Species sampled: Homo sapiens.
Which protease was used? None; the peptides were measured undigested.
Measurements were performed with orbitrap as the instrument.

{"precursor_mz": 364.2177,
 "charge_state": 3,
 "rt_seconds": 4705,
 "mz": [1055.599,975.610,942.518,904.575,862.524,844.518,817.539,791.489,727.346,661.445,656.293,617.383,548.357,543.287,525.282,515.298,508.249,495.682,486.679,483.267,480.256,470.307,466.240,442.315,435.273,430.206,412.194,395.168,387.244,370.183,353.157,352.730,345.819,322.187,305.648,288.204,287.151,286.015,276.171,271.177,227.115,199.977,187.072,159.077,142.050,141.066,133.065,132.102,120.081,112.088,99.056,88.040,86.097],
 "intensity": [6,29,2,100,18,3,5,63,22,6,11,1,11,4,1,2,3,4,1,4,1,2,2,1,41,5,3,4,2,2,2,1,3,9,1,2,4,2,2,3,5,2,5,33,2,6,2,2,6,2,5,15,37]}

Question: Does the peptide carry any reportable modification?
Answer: No.

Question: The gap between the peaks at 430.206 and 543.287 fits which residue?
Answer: Here the gap is 113.081, a match for leucine or isoleucine (L/I) with its residue mass of 113.084.

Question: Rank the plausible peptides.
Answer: DASRLIFRL (confident)

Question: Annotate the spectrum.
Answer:
| m/z | ion |
|---|---|
| 132.102 | y1 |
| 288.204 | y2 |
| 435.273 | y3 |
| 548.357 | y4 |
| 661.445 | y5 |
| 817.539 | y6 |
| 904.575 | y7 |
| 975.610 | y8 |
| 187.072 | b2 |
| 430.206 | b4 |
| 543.287 | b5 |
| 271.177 | y2-NH3 |
| 412.194 | b4-H2O |
| 525.282 | b5-H2O |
| 942.518 | b8-NH3 |
| 88.040 | a1 |
| 159.077 | a2 |
| 515.298 | a5 |
| 470.307 | SRLI internal |
| 86.097 | imm(L/I) |
| 112.088 | imm(R-NH3) |
| 120.081 | imm(F) |

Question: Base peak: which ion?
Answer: The peak at m/z 904.575 is the ion y7, which here means the last 7 residues (SRLIFRL), charge 1+.